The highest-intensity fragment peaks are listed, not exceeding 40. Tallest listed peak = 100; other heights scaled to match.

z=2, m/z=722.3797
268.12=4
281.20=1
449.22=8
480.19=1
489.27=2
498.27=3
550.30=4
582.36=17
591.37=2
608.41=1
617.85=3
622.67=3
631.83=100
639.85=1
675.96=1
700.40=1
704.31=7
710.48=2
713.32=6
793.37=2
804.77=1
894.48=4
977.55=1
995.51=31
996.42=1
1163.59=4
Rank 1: [TMT6plex]-SEVTFTTPAVY (probable)
Chemical formula: C64[13C]4H103N12[15N]O21
Mass error: -3.3 ppm
Explained intensity: 38%
Bond coverage: 4 of 10
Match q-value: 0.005
Protein's organism: Rattus norvegicus
Precursor neutral mass: 1442.745 Da
Termini: one end was not made by the enzyme
Assigned peaks:
268.12=4 "?"
281.20=1 "y2"
449.22=8 "y4"
480.19=1 "?"
489.27=2 "?"
498.27=3 "?"
550.30=4 "y5"
582.36=17 "b9^2+"
591.37=2 "?"
608.41=1 "?"
617.85=3 "?"
622.67=3 "?"
631.83=100 "?"
639.85=1 "?"
675.96=1 "?"
700.40=1 "?"
704.31=7 "?"
710.48=2 "?"
713.32=6 "parent-18^2+"
793.37=2 "b5"
804.77=1 "?"
894.48=4 "b6"
977.55=1 "b7-18"
995.51=31 "b7"
996.42=1 "b7 M+1"
1163.59=4 "b9"

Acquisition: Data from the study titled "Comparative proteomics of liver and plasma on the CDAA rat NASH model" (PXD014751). Organism(s): Rattus norvegicus. Sample details: strain: Han Wistar (RjHan:WI); time: 12 weeks on diet; diet: CDAA and CSAA animals mixed in one TMT plex. Enzyme: trypsin. Spectra from Orbitrap Fusion Lumos, fragmentation method CID. Fragment tolerance: 0.5 m/z.